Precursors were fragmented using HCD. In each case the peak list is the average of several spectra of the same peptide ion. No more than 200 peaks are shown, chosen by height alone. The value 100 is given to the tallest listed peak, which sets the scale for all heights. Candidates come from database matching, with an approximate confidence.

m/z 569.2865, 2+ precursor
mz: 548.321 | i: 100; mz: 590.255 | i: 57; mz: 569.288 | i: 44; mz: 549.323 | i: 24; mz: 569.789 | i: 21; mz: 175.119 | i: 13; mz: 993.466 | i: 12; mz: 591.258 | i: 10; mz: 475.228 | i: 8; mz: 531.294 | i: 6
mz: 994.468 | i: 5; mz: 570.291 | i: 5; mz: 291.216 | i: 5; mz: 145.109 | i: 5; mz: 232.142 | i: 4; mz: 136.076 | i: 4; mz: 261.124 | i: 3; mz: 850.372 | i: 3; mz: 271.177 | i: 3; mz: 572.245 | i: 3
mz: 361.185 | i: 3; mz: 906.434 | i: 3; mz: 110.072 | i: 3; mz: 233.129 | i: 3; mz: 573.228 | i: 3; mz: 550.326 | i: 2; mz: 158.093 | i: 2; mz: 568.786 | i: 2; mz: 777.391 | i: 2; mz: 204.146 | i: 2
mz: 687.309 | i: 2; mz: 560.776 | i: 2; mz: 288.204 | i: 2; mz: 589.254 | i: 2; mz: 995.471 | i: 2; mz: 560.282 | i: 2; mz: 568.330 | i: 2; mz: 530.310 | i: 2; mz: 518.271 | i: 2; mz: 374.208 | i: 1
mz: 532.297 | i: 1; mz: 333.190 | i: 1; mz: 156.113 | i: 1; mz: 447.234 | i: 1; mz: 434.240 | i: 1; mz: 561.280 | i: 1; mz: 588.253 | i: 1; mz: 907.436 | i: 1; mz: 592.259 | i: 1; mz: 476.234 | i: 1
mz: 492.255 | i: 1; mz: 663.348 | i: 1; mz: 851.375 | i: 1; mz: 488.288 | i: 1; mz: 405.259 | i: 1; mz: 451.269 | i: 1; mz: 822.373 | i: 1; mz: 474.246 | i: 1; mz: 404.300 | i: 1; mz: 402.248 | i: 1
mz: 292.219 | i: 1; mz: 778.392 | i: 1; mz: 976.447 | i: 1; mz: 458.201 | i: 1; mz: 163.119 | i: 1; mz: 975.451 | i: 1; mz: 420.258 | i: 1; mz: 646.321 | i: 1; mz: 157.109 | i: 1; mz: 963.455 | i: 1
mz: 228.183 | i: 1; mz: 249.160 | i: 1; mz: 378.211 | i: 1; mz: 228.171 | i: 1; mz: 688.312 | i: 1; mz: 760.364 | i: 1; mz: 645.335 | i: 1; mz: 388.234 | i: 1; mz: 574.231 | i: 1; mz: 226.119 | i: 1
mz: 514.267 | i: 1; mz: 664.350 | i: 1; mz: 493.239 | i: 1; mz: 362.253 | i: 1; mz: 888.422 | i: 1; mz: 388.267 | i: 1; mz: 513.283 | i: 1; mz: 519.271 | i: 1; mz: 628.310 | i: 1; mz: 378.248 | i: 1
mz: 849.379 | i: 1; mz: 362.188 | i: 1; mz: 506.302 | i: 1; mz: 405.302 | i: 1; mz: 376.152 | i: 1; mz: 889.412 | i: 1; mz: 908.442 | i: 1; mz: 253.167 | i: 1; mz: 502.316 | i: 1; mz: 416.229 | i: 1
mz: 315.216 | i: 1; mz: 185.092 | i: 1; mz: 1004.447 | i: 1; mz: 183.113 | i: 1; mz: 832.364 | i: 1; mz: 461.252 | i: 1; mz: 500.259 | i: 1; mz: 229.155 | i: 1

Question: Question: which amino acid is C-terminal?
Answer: Arginine, R.

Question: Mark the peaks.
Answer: y1 +R 175.12, y2 +L 288.20, y3 +Y 451.27, y4 +P 548.32, y5 +D 663.35, y6 +N 777.39, y7 +E 906.43, b1 +(itraq4)-S 232.14, b2 +E 361.19, b3 +N 475.23, b4 +D 590.26, b5 +P 687.31, b6 +Y 850.37, b7 +L 963.46, y1-H2O 157.11, y1-NH3 158.09, y2-NH3 271.18, y3-NH3 434.24, y4-H2O 530.31, y4-NH3 531.29, y5-H2O 645.34, y5-NH3 646.32, y6-NH3 760.36, y7-H2O 888.42, y7-NH3 889.41, b3-NH3 458.20, b4-H2O 572.25, b4-NH3 573.23, b6-H2O 832.36, a1 204.15, a2 333.19, a3 447.23, a6 822.37, prec-H2O++ 560.28, prec-NH3++ 560.78, prec++ 569.29, internal-PY-CO 233.13, internal-PY 261.12, internal-PYL 374.21, internal-DPY 376.15, immonium Y 136.08, tag ion 145.11, b2 13C 362.19, b3 13C 476.23, y4-NH3 13C 532.30, y4 13C 549.32, y4 13C2 550.33, prec-NH3++ 13C 561.28, prec++ 13C 569.79, prec++ 13C2 570.29, b4-NH3 13C 574.23, b4 13C 591.26, b4 13C2 592.26, y5 13C 664.35, b5 13C 688.31, y6 13C 778.39, b6 13C 851.38, y7 13C 907.44, y7 13C2 908.44

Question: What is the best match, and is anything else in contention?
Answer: (itraq4)-SENDPYLR
Match probability: 99%

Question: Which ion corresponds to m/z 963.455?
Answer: That peak, m/z 963.455, is b7: the first 7 residues (SENDPYL), charge 1+.